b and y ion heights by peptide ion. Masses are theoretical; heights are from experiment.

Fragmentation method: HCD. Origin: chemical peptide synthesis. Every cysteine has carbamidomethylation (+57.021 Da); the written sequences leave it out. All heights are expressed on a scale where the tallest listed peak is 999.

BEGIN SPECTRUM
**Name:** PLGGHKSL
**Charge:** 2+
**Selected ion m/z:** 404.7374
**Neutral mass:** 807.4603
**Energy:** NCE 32
mass = 110.071 abundance = 490 ion = immonium H
mass = 132.102 abundance = 170 ion = y1
mass = 211.144 abundance = 360 ion = b2
mass = 219.134 abundance = 280 ion = y2
mass = 231.627 abundance = 10 ion = b5++
mass = 268.166 abundance = 80 ion = b3
mass = 295.674 abundance = 240 ion = b6++
mass = 299.669 abundance = 60 ion = y6++
mass = 325.187 abundance = 70 ion = b4
mass = 339.190 abundance = 130 ion = b7++
mass = 347.229 abundance = 440 ion = y3
mass = 356.211 abundance = 100 ion = y7++
mass = 462.246 abundance = 240 ion = b5
mass = 484.288 abundance = 190 ion = y4
mass = 541.309 abundance = 80 ion = y5
mass = 590.341 abundance = 140 ion = b6
mass = 598.331 abundance = 999 ion = y6
mass = 677.373 abundance = 30 ion = b7
mass = 711.415 abundance = 629 ion = y7
END SPECTRUM

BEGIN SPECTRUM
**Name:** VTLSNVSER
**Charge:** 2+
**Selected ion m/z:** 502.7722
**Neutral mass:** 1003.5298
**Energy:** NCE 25
mass = 175.119 abundance = 30 ion = y1
mass = 201.123 abundance = 539 ion = b2
mass = 304.162 abundance = 20 ion = y2
mass = 314.207 abundance = 10 ion = b3
mass = 391.194 abundance = 220 ion = y3
mass = 401.239 abundance = 40 ion = b4
mass = 402.714 abundance = 220 ion = y7++
mass = 453.238 abundance = 110 ion = y8++
mass = 490.262 abundance = 100 ion = y4
mass = 515.282 abundance = 20 ion = b5
mass = 604.305 abundance = 230 ion = y5
mass = 614.351 abundance = 20 ion = b6
mass = 691.337 abundance = 779 ion = y6
mass = 804.421 abundance = 999 ion = y7
mass = 905.469 abundance = 260 ion = y8
END SPECTRUM

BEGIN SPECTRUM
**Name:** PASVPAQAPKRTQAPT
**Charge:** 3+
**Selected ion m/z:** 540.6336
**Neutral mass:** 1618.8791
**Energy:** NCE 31
mass = 120.066 abundance = 20 ion = y1
mass = 169.097 abundance = 230 ion = b2
mass = 217.118 abundance = 240 ion = y2
mass = 256.129 abundance = 140 ion = b3
mass = 288.155 abundance = 30 ion = y3
mass = 337.185 abundance = 110 ion = y6++
mass = 355.198 abundance = 80 ion = b4
mass = 449.759 abundance = 70 ion = y8++
mass = 485.277 abundance = 20 ion = y9++
mass = 523.287 abundance = 20 ion = b6
mass = 549.307 abundance = 30 ion = y10++
mass = 584.825 abundance = 20 ion = y11++
mass = 633.352 abundance = 999 ion = y12++
mass = 651.346 abundance = 10 ion = b7
mass = 666.873 abundance = 30 ion = b13++
mass = 682.886 abundance = 80 ion = y13++
mass = 702.391 abundance = 50 ion = b14++
mass = 726.402 abundance = 440 ion = y14++
mass = 761.920 abundance = 360 ion = y15++
mass = 898.510 abundance = 140 ion = y8
mass = 969.548 abundance = 50 ion = y9
mass = 1097.606 abundance = 10 ion = y10
mass = 1265.696 abundance = 30 ion = y12
END SPECTRUM